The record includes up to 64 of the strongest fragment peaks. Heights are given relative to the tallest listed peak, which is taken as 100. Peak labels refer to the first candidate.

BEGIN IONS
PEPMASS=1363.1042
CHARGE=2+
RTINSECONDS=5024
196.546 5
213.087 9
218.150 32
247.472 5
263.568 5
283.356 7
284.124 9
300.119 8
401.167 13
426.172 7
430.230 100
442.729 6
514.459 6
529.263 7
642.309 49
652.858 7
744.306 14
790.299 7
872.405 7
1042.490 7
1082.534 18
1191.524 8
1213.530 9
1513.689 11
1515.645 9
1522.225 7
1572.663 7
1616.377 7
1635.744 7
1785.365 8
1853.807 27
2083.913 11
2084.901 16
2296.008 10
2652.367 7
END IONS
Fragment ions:
| m/z | ion |
|---|---|
| 218.150 | y2 +AK |
| 430.230 | y4 +PD |
| 642.309 | y6 +PD |
| 1082.534 | y10 |
| 1853.807 | y16 |
| 1191.524 | y21++ |
| 744.306 | b7 |
| 872.405 | b8 +K |
| 1213.530 | b11 +PED |
| 2083.913 | b18 |
| 213.087 | int(DP) |
| 284.124 | int(PDA) |
| 300.119 | int(DPS) |
| 401.167 | int(PSDT) |
| 529.263 | int(PSDTK) |
| 2084.901 | b18 iso1 |
Candidate sequences:
- IDDPSDTKPEDWDEPETIPDPDAK (0.90)
PTMs: none | Molecular formula: C117H173N27O48 | Theoretical neutral mass: 2724.1926 Da | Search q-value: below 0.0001 | Order not fixed by the main ion series: I1-D3, P4-T7, P9-D11, W12-E14, P15-I18, P19-D20, P21-D22, A23-K24

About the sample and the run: The sample was obtained from Dicentrarchus labrax. The sample: material: liver; time: 85 days of feeding. Proteins were digested with trypsin. Tandem mass spectra were obtained on Q Exactive.